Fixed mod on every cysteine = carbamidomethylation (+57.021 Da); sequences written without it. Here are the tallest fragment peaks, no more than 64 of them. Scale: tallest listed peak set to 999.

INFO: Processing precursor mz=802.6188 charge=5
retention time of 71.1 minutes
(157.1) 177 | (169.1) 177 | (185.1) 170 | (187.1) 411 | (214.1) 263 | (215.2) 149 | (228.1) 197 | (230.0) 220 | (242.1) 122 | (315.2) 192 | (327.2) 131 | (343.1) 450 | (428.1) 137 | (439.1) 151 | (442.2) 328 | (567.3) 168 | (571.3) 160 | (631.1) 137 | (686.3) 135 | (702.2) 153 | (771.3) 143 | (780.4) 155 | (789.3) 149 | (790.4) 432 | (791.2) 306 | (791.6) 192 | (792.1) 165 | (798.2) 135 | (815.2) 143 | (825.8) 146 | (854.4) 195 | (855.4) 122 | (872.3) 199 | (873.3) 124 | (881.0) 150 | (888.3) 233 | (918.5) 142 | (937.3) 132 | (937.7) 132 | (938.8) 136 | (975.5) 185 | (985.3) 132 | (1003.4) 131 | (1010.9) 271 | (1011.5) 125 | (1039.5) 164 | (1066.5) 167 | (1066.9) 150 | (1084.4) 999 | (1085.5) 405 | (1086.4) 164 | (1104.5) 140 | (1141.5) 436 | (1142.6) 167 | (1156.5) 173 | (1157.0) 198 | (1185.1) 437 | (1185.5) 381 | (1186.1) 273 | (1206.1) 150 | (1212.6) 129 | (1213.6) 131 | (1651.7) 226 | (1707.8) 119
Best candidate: unidentified

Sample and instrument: Cleaved with trypsin. Ion dissociation was performed by HCD. MS2 resolution: low (0.5 m/z tolerance).